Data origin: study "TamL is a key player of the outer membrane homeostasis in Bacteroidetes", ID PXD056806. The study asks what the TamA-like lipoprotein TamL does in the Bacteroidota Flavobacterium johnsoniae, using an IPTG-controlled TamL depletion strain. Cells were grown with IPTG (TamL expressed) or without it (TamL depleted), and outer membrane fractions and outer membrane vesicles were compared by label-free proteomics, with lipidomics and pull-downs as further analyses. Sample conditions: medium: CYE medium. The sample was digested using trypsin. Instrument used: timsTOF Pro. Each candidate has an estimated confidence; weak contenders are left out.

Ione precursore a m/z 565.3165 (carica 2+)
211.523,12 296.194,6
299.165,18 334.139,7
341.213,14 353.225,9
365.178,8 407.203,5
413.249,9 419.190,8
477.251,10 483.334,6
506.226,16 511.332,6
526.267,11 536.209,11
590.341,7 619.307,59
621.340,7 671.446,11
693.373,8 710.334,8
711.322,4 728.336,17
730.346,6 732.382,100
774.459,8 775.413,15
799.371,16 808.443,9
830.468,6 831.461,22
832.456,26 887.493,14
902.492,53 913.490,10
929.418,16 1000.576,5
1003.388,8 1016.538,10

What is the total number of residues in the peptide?
Residue count: 10.

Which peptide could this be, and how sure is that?
LNAVLLSDER, probability 99%

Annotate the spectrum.
b3	299.165
y3	419.190
a5	483.334
y4	506.226
b5	511.332
y5	619.307
y6	732.382
b8-H2O	808.443
y7	831.461
y8	902.492
y9	1016.538